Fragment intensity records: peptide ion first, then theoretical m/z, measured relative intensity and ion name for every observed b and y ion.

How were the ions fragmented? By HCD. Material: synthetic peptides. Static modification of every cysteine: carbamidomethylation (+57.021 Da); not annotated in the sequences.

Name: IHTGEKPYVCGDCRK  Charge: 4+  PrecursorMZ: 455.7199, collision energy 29
147.113 = 6 "y1"
232.126 = 52 "y3++"
251.150 = 68 "b2"
289.639 = 2 "y4++"
303.214 = 2 "y2"
318.150 = 4 "y5++"
352.198 = 8 "b3"
382.208 = 3 "b7++"
385.508 = 63 "y9+++"
398.165 = 23 "y6++"
409.219 = 3 "b4"
428.206 = 10 "y10+++"
447.700 = 23 "y7++"
463.245 = 24 "y3"
463.740 = 4 "b8++"
490.227 = 13 "y12+++"
513.274 = 4 "b9++"
523.910 = 89 "y13+++"
529.231 = 32 "y8++"
538.262 = 14 "b5"
558.589 = 4 "b14+++"
569.596 = 51 "y14+++"
577.758 = 100 "y9++"
578.271 = 63 "y4"
593.290 = 2 "b10++"
635.293 = 25 "y5"
641.805 = 8 "y10++"
666.357 = 4 "b6"
679.314 = 3 "b12++"
706.326 = 4 "y11++"
734.837 = 13 "y12++"
785.361 = 5 "y13++"
795.324 = 33 "y6"
894.392 = 10 "y7"
1057.455 = 3 "y8"
1154.508 = 4 "y9"

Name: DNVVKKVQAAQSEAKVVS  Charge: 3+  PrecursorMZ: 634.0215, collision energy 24
205.118 = 25 "y2"
230.077 = 75 "b2"
329.146 = 50 "b3"
699.373 = 25 "b13++"
719.393 = 50 "y7"
734.891 = 50 "b14++"
786.459 = 50 "y15++"
798.939 = 100 "b15++"
848.473 = 75 "b16++"
898.007 = 25 "b17++"

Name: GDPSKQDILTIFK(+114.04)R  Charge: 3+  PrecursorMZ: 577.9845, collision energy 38
173.056 = 7 "b2"
175.119 = 24 "y1"
282.666 = 2 "y3++"
339.208 = 3 "y4++"
417.257 = 16 "y2"
421.206 = 4 "b8++"
477.748 = 2 "b9++"
564.325 = 91 "y3"
613.294 = 3 "b6"
677.409 = 55 "y4"
728.321 = 27 "b7"
778.457 = 100 "y5"
780.449 = 6 "y12++"
841.405 = 24 "b8"
891.541 = 33 "y6"
954.489 = 3 "b9"
1119.652 = 6 "y8"
1247.711 = 4 "y9"

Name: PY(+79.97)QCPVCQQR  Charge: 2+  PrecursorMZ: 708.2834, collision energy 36
175.119 = 20 "y1"
303.178 = 5 "y2"
341.090 = 61 "b2"
431.236 = 5 "y3"
469.148 = 36 "b3"
591.267 = 26 "y4"
629.179 = 11 "b4"
690.335 = 4 "y5"
787.388 = 100 "y6"
947.419 = 46 "y7"
1075.477 = 34 "y8"
1318.507 = 17 "y9"

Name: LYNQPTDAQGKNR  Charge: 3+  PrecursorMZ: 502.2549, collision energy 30
175.119 = 2 "y1"
237.643 = 1 "y4++"
277.155 = 16 "b2"
289.162 = 4 "y2"
337.191 = 5 "y6++"
391.198 = 5 "b3"
394.704 = 4 "y7++"
445.228 = 8 "y8++"
474.278 = 12 "y4"
493.754 = 100 "y9++"
519.256 = 2 "b4"
557.784 = 3 "y10++"
602.337 = 6 "y5"
614.805 = 25 "y11++"
673.374 = 11 "y6"
696.337 = 12 "y12++"
788.401 = 11 "y7"
889.449 = 8 "y8"
986.501 = 49 "y9"

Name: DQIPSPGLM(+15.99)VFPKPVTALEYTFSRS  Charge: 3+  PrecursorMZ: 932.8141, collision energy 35
244.093 = 100 "b2"
357.177 = 7 "b3"
496.251 = 1 "y4"
597.299 = 2 "y5"
685.851 = 1 "y12++"
760.362 = 4 "y6"
798.425 = 1 "y14++"
871.959 = 1 "y15++"
889.405 = 3 "y7"
995.011 = 1 "y17++"
1002.489 = 2 "y8"
1073.526 = 2 "y9"
1128.590 = 11 "y20++"
1172.106 = 2 "y21++"
1174.574 = 3 "y10"
1220.633 = 15 "y22++"
1370.695 = 3 "y12"

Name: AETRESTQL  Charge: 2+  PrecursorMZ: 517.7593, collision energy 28
132.102 = 31 "y1"
201.087 = 50 "b2"
260.160 = 17 "y2"
337.659 = 4 "b6++"
361.208 = 3 "y3"
388.183 = 12 "b7++"
452.212 = 14 "b8++"
458.236 = 11 "b4"
587.278 = 12 "b5"
674.310 = 35 "b6"
733.384 = 5 "y6"
775.358 = 100 "b7"
834.432 = 37 "y7"
903.417 = 68 "b8"

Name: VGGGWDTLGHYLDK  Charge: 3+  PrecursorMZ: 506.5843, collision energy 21
147.113 = 2 "y1"
157.097 = 8 "b2"
214.119 = 1 "b3"
473.753 = 2 "y8++"
531.267 = 3 "y9++"
538.287 = 1 "y4"
624.306 = 4 "y10++"
652.817 = 5 "y11++"
681.328 = 40 "y12++"
686.320 = 1 "b13++"
709.839 = 100 "y13++"
732.367 = 4 "y6"
845.452 = 1 "y7"
946.499 = 1 "y8"
1061.526 = 2 "y9"

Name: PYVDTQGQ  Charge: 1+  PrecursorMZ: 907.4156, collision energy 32
261.123 = 100 "b2"
332.156 = 8 "y3"
360.192 = 25 "b3"
433.204 = 10 "y4"
475.219 = 69 "b4"
576.266 = 23 "b5"
704.325 = 10 "b6"

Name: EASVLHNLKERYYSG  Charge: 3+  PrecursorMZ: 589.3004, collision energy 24
163.071 = 8 "y2"
201.087 = 17 "b2"
565.285 = 17 "y9++"
633.815 = 58 "y10++"
690.357 = 83 "y11++"
739.891 = 25 "y12++"
774.342 = 8 "y6"
783.407 = 100 "y13++"
818.926 = 17 "y14++"

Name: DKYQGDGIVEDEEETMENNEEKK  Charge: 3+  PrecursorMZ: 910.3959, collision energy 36
147.113 = 49 "y1"
244.129 = 95 "b2"
268.129 = 6 "b4++"
275.208 = 84 "y2"
381.193 = 4 "y6++"
404.250 = 40 "y3"
407.193 = 77 "b3"
445.714 = 8 "y7++"
511.235 = 22 "y8++"
533.293 = 27 "y4"
535.251 = 39 "b4"
553.262 = 27 "b10++"
561.758 = 22 "y9++"
592.273 = 10 "b5"
610.775 = 8 "b11++"
626.280 = 10 "y10++"
647.336 = 49 "y5"
690.801 = 9 "y11++"
707.299 = 35 "b6"
755.322 = 8 "y12++"
761.379 = 95 "y6"
764.321 = 38 "b7"
804.339 = 6 "b14++"
812.836 = 8 "y13++"
877.405 = 96 "b8"
890.421 = 100 "y7"
926.891 = 6 "y15++"
976.473 = 48 "b9"
1021.462 = 75 "y8"
1097.968 = 6 "y19++"
1105.516 = 34 "b10"
1122.510 = 83 "y9"
1220.543 = 19 "b11"
1251.552 = 39 "y10"
1349.586 = 9 "b12"
1380.595 = 13 "y11"